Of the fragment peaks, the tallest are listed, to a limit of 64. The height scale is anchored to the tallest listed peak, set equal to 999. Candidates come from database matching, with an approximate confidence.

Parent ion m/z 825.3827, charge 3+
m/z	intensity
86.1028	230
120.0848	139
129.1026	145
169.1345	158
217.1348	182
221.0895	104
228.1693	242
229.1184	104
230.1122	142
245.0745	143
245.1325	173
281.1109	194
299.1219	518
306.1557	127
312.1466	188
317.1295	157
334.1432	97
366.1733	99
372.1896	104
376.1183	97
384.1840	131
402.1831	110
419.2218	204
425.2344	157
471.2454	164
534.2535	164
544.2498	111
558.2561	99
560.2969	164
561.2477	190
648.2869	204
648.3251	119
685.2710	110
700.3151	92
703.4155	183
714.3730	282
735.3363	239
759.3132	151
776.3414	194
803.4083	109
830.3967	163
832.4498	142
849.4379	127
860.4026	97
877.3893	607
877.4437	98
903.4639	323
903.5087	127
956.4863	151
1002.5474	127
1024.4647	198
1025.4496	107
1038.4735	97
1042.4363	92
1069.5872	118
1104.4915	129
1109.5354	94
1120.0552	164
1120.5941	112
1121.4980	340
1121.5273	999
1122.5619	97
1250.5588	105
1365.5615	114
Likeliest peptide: ATTQWFILM(ox)DEPFTQNDGSQK isolated at M+1
Match confidence: 90%
PTMs: oxidation on M9 | Calculated monoisotopic mass: 2472.1267 Da | Share of listed intensity explained: 32% | Cleavages seen: 10 of 20 | Protein: Isoleucine--tRNA ligase (ileS, A0A1A9HE30) | Measured neutral mass: 2473.126 Da (M+1 peak)
Assigned peaks: y(1)-H2O at 129.1026, b(4)-H2O at 384.1840, y(4) at 419.2218, y(5) at 534.2535, y(6) at 648.2869, b(6) at 735.3363, y(7)-NH3 at 759.3132, y(7) at 776.3414, y(8) at 877.3893, y(9) at 1024.4647, y(10)-NH3 at 1104.4915, y(10) at 1121.5273, y(11) at 1250.5588, y(12) at 1365.5615

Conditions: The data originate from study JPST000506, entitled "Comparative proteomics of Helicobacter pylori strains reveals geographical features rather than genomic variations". The sample: organism: Helicobacter pylori. The digestion used trypsin.